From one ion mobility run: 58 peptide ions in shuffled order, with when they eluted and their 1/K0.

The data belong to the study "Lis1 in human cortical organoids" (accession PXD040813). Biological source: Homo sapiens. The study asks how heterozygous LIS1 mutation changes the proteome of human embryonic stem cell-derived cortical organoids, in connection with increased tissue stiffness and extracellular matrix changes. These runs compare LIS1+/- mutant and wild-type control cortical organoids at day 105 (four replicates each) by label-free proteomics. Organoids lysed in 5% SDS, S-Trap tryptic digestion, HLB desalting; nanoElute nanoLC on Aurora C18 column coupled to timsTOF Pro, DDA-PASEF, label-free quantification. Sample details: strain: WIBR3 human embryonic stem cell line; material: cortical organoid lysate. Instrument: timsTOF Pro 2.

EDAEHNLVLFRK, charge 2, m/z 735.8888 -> 1/K0 0.962, RT 31.7 min
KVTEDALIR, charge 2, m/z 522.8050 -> 1/K0 0.839, RT 17.0 min
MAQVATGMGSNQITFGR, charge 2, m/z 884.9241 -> 1/K0 1.129, RT 47.9 min
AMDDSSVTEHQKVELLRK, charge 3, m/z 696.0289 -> 1/K0 0.904, RT 26.2 min
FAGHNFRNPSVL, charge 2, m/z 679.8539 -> 1/K0 0.937, RT 36.5 min
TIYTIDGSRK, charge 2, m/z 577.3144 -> 1/K0 0.893, RT 15.0 min
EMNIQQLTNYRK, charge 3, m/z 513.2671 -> 1/K0 0.795, RT 37.9 min
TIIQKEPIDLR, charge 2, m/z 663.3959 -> 1/K0 0.961, RT 35.7 min
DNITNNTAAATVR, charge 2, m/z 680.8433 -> 1/K0 0.917, RT 22.6 min
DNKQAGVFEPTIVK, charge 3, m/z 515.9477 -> 1/K0 0.803, RT 39.5 min
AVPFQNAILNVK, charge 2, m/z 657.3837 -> 1/K0 0.960, RT 57.8 min
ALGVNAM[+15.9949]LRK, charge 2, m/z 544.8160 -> 1/K0 0.883, RT 16.7 min
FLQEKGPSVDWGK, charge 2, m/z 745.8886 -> 1/K0 0.988, RT 38.4 min
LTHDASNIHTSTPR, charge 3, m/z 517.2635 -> 1/K0 0.823, RT 9.0 min
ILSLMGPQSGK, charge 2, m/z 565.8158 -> 1/K0 0.860, RT 39.8 min
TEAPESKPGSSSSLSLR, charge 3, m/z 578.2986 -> 1/K0 0.825, RT 20.7 min
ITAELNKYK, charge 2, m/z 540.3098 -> 1/K0 0.875, RT 15.5 min
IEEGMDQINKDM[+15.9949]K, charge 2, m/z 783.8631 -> 1/K0 1.006, RT 18.2 min
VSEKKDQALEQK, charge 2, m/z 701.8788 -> 1/K0 0.956, RT 3.8 min
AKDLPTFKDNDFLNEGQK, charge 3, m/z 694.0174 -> 1/K0 0.851, RT 43.6 min
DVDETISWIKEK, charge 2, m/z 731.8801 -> 1/K0 0.991, RT 49.5 min
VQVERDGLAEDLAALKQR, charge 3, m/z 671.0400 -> 1/K0 0.925, RT 46.1 min
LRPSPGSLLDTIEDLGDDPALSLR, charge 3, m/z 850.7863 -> 1/K0 0.926, RT 93.5 min
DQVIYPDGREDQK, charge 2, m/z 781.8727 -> 1/K0 0.954, RT 18.7 min
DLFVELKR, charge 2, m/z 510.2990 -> 1/K0 0.823, RT 42.9 min
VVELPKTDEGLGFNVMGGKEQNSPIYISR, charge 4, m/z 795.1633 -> 1/K0 0.993, RT 62.3 min
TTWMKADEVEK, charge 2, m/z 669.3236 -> 1/K0 0.941, RT 22.7 min
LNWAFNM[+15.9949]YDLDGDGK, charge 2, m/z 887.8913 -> 1/K0 1.053, RT 62.7 min
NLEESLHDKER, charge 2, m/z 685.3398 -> 1/K0 0.952, RT 11.2 min
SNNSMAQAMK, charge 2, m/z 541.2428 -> 1/K0 0.829, RT 9.2 min
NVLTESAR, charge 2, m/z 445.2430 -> 1/K0 0.779, RT 12.9 min
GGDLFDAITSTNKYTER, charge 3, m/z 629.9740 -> 1/K0 0.821, RT 54.8 min
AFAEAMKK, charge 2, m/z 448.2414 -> 1/K0 0.789, RT 7.8 min
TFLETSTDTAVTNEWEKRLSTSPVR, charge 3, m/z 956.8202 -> 1/K0 1.102, RT 60.0 min
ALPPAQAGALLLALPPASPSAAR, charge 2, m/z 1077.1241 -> 1/K0 1.183, RT 75.6 min
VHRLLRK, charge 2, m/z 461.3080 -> 1/K0 0.791, RT 2.7 min
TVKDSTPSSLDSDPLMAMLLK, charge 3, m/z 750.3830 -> 1/K0 0.870, RT 77.5 min
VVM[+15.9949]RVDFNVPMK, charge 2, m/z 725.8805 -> 1/K0 0.999, RT 41.0 min
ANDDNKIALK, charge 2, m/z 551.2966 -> 1/K0 0.845, RT 9.5 min
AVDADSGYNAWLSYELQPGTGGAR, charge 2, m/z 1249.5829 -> 1/K0 1.229, RT 66.9 min
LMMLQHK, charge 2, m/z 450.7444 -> 1/K0 0.781, RT 15.0 min
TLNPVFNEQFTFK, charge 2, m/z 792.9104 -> 1/K0 1.009, RT 63.1 min
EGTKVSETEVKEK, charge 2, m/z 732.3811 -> 1/K0 0.979, RT 4.1 min
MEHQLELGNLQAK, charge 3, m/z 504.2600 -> 1/K0 0.755, RT 34.3 min
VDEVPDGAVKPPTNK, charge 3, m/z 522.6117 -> 1/K0 0.862, RT 24.8 min
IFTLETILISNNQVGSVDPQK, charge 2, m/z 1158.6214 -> 1/K0 1.205, RT 79.3 min
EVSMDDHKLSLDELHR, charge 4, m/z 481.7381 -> 1/K0 0.764, RT 37.7 min
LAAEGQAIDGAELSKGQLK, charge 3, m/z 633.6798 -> 1/K0 0.902, RT 38.1 min
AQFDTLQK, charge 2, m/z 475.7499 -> 1/K0 0.801, RT 18.9 min
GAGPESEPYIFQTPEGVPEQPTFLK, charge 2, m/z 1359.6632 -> 1/K0 1.267, RT 72.4 min
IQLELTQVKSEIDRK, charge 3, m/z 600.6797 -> 1/K0 0.852, RT 44.3 min
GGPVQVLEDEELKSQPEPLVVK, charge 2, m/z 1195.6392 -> 1/K0 1.308, RT 60.6 min
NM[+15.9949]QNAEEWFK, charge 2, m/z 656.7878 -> 1/K0 0.935, RT 35.3 min
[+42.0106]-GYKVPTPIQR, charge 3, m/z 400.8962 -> 1/K0 0.722, RT 33.2 min
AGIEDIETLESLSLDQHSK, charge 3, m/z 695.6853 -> 1/K0 0.932, RT 64.4 min
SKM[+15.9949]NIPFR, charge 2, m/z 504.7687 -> 1/K0 0.815, RT 13.9 min
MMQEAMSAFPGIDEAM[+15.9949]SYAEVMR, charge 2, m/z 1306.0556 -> 1/K0 1.261, RT 77.1 min
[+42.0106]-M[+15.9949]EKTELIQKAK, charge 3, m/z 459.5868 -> 1/K0 0.732, RT 15.1 min